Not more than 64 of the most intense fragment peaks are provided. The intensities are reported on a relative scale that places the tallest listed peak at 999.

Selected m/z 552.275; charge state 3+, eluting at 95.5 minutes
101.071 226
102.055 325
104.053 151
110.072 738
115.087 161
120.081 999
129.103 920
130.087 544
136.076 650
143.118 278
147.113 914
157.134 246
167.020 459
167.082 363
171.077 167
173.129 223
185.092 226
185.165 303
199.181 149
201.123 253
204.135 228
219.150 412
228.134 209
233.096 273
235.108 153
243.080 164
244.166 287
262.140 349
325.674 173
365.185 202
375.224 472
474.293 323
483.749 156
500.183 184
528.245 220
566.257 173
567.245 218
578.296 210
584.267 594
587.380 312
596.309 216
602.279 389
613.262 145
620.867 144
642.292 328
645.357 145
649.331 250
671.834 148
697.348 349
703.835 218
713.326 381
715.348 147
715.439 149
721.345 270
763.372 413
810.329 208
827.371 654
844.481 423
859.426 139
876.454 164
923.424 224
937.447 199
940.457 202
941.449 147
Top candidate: QATETAILNANYM(+15.99)AK
Estimated confidence: near certain, 99%
Other possibilities: none
Molecular formula: C70H115N19O25S
Share of listed intensity explained: 44%
Cleavages seen: 8 of 14
From protein: Glycine dehydrogenase (decarboxylating), mitochondrial (GLDC, P23378)
Protein positions: 828-842
Organism: Homo sapiens
Stretches of unproven order: Q1-A6, M13-A14
Peak identities: {"147.113": "y1", "365.185": "y3", "528.245": "y4", "642.292": "y5", "713.326": "y6", "827.371": "y7", "940.457": "y8", "602.279": "b6", "129.103": "y1-H2O", "130.087": "y1-NH3", "201.123": "y2-NH3", "578.296": "y5-CH4SO", "649.331": "y6-CH4SO", "763.372": "y7-CH4SO", "876.454": "y8-CH4SO", "923.424": "y8-NH3", "584.267": "b6-H2O", "697.348": "b7-H2O", "101.071": "a1", "102.055": "immonium E", "104.053": "immonium M", "136.076": "immonium Y"}

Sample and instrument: The sample originates from Homo sapiens. Conditions of this sample: method: Q Exactive, LC-MS/MS. The peptides come from proteins digested with trypsin. Acquired with HCD fragmentation.